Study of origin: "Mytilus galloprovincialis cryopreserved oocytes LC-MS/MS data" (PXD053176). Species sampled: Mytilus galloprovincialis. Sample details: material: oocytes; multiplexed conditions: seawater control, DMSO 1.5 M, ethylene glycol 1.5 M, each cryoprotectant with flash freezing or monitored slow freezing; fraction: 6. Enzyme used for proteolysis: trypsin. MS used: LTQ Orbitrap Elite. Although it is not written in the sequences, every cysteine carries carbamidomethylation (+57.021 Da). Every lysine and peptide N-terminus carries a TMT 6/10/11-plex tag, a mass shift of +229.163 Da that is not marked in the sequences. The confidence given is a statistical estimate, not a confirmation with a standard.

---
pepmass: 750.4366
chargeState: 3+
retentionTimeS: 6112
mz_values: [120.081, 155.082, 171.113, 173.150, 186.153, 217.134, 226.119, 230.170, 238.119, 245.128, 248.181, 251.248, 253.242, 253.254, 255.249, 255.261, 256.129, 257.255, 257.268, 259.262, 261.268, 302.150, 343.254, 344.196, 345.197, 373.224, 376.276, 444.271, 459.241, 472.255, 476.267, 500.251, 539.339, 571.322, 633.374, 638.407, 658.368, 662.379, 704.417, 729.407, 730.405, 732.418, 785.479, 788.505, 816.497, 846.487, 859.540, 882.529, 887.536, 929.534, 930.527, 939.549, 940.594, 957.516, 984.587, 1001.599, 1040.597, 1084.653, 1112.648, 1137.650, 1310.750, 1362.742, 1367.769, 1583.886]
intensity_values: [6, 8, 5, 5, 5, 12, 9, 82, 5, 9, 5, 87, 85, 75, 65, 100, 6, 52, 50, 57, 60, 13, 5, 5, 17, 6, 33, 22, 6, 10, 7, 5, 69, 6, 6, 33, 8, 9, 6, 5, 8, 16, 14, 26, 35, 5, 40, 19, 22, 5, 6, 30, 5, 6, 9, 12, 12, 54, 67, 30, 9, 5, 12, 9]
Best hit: DNKAPQPTGPFVYK
Confidence: 0.99
PTMs: only the fixed ones; Intensity explained: 45%; Cleavages seen: 13 of 13; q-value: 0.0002; Order taken from the database: none
Ion assignments: F immonium at 120.081, intact tag at 230.170, internal PTG-H2O at 238.119, internal PTG at 256.129, internal GPF at 302.150, internal PFV at 344.196, b1 at 345.197, y1 at 376.276, b4++ at 444.271, b2 at 459.241, internal PTGPF at 500.251, y2 at 539.339, y3 at 638.407, y4 at 785.479, a3 at 788.505, b3 at 816.497, a4 at 859.540, y5 at 882.529, b4 at 887.536, y6 at 939.549, b5 at 984.587, y7 at 1040.597, a6 at 1084.653, b6 at 1112.648, y8 at 1137.650, b8 at 1310.750, b9 at 1367.769